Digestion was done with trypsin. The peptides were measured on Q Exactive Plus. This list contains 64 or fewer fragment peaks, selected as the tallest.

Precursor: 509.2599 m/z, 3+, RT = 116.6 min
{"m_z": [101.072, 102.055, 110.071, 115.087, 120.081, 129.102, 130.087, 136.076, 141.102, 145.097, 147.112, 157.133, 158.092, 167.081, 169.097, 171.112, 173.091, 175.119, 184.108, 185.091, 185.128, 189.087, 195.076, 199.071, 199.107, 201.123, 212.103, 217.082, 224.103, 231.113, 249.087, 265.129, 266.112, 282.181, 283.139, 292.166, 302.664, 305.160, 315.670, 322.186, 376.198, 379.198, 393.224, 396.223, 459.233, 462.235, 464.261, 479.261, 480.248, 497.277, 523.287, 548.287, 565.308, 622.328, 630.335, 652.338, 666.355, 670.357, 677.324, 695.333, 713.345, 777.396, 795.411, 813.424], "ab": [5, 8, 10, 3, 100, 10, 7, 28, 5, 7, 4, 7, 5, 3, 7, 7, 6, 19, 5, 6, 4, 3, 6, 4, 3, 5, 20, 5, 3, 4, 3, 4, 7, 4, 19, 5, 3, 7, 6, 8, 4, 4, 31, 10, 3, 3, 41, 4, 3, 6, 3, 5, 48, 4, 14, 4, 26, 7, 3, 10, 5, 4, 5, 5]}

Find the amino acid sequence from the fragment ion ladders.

The precursor at m/z 509.2599, charge 3+, has a neutral mass of 1524.758 Da.

Take water plus a proton (19.018) as the start and read the y series from the C-terminus:
y1 175.119: +156.101 = R
y2 322.186: +147.067 = F
y3 393.224: +71.038 = A
y4 464.261: +71.037 = A
y5 565.308: +101.047 = T
y6 666.355: +101.047 = T
y7 813.424: +147.069 = F
From the last y ion to the whole peptide (MH+): 712.34 = residues not identified by this step

b series, reading in from the N-terminus, initial value a proton (1.007):
b2 212.103: +211.096 = a gap (could be N + P, in either order)
b3 283.139: +71.036 = A
b4 396.223: +113.084 = L/I
b? 713.345: +317.122 = a gap (could be M + W, in either order)

From these steps alone: (211.096 Da)AL(317.122 Da)FTTAAFR. L stands for leucine or isoleucine, which have the same mass.

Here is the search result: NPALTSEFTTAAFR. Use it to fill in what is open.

211.096 = NP (calculated 211.096)
317.122 = TSE (calculated 317.122)
Total: 1524.757 Da calculated, 1524.758 Da from the precursor.

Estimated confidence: almost certain
Assignments: imm(E) at 102.055, imm(F) at 120.081, int. PA-28 at 141.102, int. TA-28 at 145.097, int. AL-28 at 157.133, y1-17 at 158.092, int. PA at 169.097, int. TA at 173.091, y1 at 175.119, a2 at 184.108, int. AL at 185.128, int. TS at 189.087, b2-17 at 195.076, int. SE-18 at 199.071, b2 at 212.103, int. SE at 217.082, b3-18 at 265.129, b3-17 at 266.112, int. PAL at 282.181, b3 at 283.139, y2-17 at 305.160, y2 at 322.186, y3-17 at 376.198, b4-17 at 379.198, y3 at 393.224, b4 at 396.223, y4 at 464.261, b5-18 at 479.261, b5-17 at 480.248, y5-17 at 548.287, y5 at 565.308, y6 at 666.355, b7-18 at 695.333, b7 at 713.345, y7-18 at 795.411, y7 at 813.424